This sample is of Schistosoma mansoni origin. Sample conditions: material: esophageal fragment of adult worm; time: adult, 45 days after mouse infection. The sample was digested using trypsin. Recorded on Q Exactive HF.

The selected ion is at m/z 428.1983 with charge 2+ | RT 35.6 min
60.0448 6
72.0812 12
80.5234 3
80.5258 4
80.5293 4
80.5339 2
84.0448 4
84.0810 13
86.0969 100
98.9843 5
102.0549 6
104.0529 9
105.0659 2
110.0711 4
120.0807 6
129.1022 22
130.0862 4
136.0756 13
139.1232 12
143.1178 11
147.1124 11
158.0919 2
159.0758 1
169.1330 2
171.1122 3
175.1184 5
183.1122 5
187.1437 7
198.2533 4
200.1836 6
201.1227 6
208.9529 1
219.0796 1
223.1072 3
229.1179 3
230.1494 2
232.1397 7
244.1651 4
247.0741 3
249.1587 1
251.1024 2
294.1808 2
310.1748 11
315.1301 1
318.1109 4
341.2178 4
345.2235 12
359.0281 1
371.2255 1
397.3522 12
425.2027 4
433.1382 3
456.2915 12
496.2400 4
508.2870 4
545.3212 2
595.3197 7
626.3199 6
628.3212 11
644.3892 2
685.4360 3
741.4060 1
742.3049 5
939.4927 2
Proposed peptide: LDMADYK 99%
PTMs: none
Formula: C37H58N8O13S
Precursor mass error: -2.8 ppm
Explained intensity: 49%
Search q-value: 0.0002
Protein's organism: Schistosoma mansoni
Precursor neutral mass: 854.382 Da
Stretches of unproven order: none
Annotated peaks:
* 84.08 = Imm-K-NH3
* 86.10 = Imm-L/I
* 104.05 = Imm-M
* 129.10 = y1-H2O
* 130.09 = y1-NH3
* 136.08 = Imm-Y
* 147.11 = y1
* 201.12 = a2
* 229.12 = b2
* 310.17 = y2
* 318.11 = int DMA
* 425.20 = y3
* 433.14 = int DMAD
* 496.24 = y4
* 742.30 = y6